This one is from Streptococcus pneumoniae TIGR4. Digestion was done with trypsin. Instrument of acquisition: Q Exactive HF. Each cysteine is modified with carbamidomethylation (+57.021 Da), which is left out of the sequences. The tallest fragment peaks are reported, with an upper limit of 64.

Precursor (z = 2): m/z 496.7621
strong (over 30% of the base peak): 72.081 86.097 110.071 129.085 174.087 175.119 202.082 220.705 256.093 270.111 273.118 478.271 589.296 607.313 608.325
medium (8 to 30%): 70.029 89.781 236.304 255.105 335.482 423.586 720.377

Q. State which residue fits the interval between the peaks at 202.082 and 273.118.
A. The spacing comes out at 71.036. That corresponds to alanine (A), residue mass 71.037.

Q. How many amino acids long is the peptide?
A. It contains 9 residues.

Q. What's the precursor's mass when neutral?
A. With 1.00728 as the proton mass, (m/z − 1.00728) × 2 = 991.510 Da.

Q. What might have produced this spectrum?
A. {"NSAIEGFVR": "very high"}

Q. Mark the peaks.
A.
- imm V, 72.081
- imm L/I, 86.097
- a2, 174.087
- y1, 175.119
- b2, 202.082
- b3-H2O, 255.105
- b3-NH3, 256.093
- b3, 273.118
- y4, 478.271
- y5-H2O, 589.296
- y5, 607.313

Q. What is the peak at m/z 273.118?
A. m/z 273.118 corresponds to b3, i.e. the first 3 residues (NSA), charge 1+.

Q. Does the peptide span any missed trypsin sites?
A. None present.

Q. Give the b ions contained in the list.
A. b2 and b3.

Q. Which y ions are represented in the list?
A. y1, y4 and y5.